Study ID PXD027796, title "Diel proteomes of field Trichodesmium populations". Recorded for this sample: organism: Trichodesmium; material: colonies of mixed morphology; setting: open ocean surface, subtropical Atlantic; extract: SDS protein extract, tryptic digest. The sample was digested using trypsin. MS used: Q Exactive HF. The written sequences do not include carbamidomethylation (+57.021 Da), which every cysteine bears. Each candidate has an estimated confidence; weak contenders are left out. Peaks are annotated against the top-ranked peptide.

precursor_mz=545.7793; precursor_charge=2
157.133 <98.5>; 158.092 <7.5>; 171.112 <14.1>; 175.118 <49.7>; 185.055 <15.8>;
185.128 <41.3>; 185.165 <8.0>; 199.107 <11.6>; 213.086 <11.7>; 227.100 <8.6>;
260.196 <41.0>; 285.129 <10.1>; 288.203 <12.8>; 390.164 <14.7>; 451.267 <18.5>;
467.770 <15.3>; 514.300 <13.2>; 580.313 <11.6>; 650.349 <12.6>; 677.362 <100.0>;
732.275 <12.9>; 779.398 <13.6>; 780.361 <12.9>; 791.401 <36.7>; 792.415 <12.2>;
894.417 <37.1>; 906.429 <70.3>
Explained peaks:
a2 157.133
y1-NH3 158.092
y1 175.118
b2 185.128
internal-PE-CO 199.107
internal-PE 227.100
y2 288.203
internal-PEY 390.164
y3 451.267
y4 580.313
y5 677.362
y6 791.401
y7 906.429
Leading candidate: ALDNPEYIR
Probability correct: 0.99
Calculated mass: 1089.5455 Da | Matched intensity: 68% | Cleavages seen: 7 of 8 | Observed mass: 1089.544 Da | Order not shown by the fragments: A1-L2